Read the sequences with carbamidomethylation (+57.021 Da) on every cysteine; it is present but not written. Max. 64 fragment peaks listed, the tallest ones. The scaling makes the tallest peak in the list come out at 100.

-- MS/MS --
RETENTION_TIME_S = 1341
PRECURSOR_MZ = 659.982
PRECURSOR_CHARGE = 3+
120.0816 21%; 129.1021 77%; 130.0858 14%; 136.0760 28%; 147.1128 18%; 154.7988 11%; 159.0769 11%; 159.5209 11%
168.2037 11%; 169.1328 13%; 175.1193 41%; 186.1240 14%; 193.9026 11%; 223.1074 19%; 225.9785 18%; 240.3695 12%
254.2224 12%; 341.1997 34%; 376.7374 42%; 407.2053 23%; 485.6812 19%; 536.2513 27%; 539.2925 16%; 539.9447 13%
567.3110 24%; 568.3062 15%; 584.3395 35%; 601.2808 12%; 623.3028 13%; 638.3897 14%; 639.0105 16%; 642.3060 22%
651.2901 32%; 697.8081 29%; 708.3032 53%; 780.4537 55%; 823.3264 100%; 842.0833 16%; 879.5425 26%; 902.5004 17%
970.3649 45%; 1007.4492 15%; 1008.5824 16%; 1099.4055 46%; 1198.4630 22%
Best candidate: IKVDQPVVEM(+15.99)DGDEMTR (98%)
Mods: oxidation on M10
Calculated mass: 1976.9183 Da
Measured neutral mass: 1976.924 Da
Stretches of unproven order: I1-Q5, G12-D13, M15-T16
Ion assignments:
y_1: 175.1193
b_6^2: 341.1997
y_3: 407.2053
y_8^2: 485.6812
y_4: 536.2513
b_5-17: 567.3110
b_5: 584.3395
y_12^2: 697.8081
y_6: 708.3032
b_7: 780.4537
y_7: 823.3264
b_8: 879.5425
y_8: 970.3649
b_9: 1008.5824
y_9: 1099.4055
y_10: 1198.4630

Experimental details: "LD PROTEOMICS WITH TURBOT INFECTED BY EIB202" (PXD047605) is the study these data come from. Species sampled: Scophthalmus maximus. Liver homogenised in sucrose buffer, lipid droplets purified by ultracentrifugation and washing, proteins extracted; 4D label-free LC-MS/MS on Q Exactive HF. Conditions of this sample: material: liver lipid droplets; time: 48 hours post-injection; treatment: PBS injection (control). Proteolytic enzyme: trypsin. Run on Q Exactive HF, fragmented with HCD.